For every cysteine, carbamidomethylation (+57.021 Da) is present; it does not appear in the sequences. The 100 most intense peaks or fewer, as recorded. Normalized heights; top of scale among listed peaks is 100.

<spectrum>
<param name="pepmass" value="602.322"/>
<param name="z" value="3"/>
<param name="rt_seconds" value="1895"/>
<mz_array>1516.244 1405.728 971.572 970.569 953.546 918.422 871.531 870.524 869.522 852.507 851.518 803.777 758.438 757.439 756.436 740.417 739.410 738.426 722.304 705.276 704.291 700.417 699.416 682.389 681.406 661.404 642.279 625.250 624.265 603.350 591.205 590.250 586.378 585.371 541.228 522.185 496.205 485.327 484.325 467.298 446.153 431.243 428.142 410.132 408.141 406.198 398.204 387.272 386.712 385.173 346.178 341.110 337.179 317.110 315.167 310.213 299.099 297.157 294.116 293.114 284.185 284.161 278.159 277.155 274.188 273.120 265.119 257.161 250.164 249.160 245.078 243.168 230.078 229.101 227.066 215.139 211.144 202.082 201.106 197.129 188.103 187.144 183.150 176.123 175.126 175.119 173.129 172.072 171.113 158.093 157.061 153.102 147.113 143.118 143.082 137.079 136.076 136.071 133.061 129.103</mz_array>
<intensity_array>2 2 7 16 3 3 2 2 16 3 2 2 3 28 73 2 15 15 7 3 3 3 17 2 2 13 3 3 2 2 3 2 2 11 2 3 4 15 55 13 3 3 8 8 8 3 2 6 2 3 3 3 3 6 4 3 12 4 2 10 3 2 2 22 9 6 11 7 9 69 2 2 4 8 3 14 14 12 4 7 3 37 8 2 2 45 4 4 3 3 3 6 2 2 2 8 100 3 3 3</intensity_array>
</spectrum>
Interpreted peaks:
y1 175.119
y2 274.188
y3 387.272
y4 484.325
y5 585.371
y6 699.416
y7 756.436
y8 869.522
y9 970.569
b2 277.155
b3 406.198
b6 722.304
y1-NH3 158.093
y2-NH3 257.161
y4-NH3 467.298
y5-H2O(2+) 284.185
y6-H2O 681.406
y6-NH3 682.389
y7-H2O 738.426
y7-NH3 739.410
y8-H2O 851.518
y9-NH3 953.546
b6-H2O 704.291
b6-NH3 705.276
b8-H2O 918.422
a2 249.160
internal-IG-CO 143.118
internal-IG 171.113
internal-GN 172.072
internal-PL-CO 183.150
internal-LT-CO 187.144
internal-LT-H2O 197.129
internal-NS 202.082
internal-PL 211.144
internal-LT 215.139
internal-ED-H2O 227.066
internal-DN 230.078
internal-ED 245.078
internal-YE-CO 265.119
internal-GNT 273.120
internal-YE 293.114
internal-NSL-H2O 297.157
internal-DNS-H2O 299.099
internal-PLV 310.213
internal-NSL 315.167
internal-DNS 317.110
internal-YED 408.141
internal-EDNS 446.153
internal-YEDN 522.185
imm. Y 136.076
imm. Y iso1 137.079
y1 iso1 176.123
a2 iso1 250.164
b2 iso1 278.159
internal-YE iso1 294.116
y4 iso1 485.327
y5 iso1 586.378
y6 iso1 700.417
y7-NH3 iso1 740.417
y7 iso1 757.439
y7 iso2 758.438
y8 iso1 870.524
y8 iso2 871.531
y9 iso1 971.572
Proposed sequence: IYEDNSLTIGNTPLVR
ID confidence: confident
Modifications: none | Calculated monoisotopic mass: 1803.9367 Da | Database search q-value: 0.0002 | Protein match: Cysteine synthase (cysK, A0A191W2I1) | Organism: Vibrio anguillarum | Measured neutral mass: 1803.944 Da

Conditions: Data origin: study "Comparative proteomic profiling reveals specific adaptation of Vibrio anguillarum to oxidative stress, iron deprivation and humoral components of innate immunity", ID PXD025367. Taxon: Vibrio anguillarum. The study examines how the fish pathogen Vibrio anguillarum adapts its proteome to conditions mimicking vibriosis: growth phase, oxidative stress, iron limitation and exposure to salmon serum (complement). Cell pellets and secretomes were profiled by label-free proteomics. The proteins had been digested by trypsin. Recorded with HCD fragmentation (instrument: Q Exactive).